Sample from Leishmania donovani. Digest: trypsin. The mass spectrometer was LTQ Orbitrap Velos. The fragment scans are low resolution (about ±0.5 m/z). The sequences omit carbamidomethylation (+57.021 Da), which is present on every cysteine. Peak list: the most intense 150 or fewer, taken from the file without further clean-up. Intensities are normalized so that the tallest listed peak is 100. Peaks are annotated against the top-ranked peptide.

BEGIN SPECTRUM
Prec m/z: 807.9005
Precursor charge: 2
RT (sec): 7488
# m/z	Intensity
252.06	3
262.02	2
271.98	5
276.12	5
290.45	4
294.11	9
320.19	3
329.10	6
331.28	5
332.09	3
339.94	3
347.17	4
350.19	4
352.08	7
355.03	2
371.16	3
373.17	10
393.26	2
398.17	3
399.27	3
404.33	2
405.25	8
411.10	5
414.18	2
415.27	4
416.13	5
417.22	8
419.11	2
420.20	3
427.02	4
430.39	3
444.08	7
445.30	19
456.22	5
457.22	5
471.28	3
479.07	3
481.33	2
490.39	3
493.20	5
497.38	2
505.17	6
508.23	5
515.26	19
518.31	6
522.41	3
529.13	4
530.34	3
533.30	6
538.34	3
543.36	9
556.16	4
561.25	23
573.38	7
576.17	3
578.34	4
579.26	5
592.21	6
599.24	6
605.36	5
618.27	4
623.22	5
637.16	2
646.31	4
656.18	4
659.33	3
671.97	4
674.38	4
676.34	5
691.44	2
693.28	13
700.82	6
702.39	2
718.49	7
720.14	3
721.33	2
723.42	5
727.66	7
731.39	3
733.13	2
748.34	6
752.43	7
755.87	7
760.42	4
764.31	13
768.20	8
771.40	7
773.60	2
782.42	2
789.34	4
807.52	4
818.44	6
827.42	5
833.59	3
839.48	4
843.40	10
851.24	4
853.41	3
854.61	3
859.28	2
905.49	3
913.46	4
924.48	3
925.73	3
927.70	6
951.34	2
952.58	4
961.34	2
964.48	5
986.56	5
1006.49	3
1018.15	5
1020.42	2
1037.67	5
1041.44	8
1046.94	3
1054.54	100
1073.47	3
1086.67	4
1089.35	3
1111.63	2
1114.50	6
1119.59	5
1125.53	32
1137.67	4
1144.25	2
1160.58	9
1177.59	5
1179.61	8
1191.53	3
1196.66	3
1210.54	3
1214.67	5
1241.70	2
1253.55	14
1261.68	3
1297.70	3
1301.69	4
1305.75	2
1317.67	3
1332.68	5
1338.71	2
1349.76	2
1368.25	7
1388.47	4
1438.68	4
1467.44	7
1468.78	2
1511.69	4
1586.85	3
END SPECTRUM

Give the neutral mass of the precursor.
Using (m/z − 1.00728) × 2, the mass is 1613.786 Da.

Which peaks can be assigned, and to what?
y(9)+ = 1054.54 | y(10)+ = 1125.53 | b(6)+ = 561.25 | y(12)+ = 1253.55 | b(6)-H2O+ = 543.36 | y(11)-NH3+ = 1179.61 | b(8)-H2O+ = 771.40 | a(6)+ = 533.30 | y(5)+ = 599.24 | b(8)+ = 789.34 | y(11)+ = 1196.66 | b(4)+ = 419.11 | y(3)-H2O+ = 393.26

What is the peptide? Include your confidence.
#1 DVFGAAPMVQSTTYK (99%)

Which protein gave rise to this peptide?
aspartate--tRNA ligase (CGC21_35050, A0A3Q8IHQ2), residues 47 to 61 (shared; other genes: 1).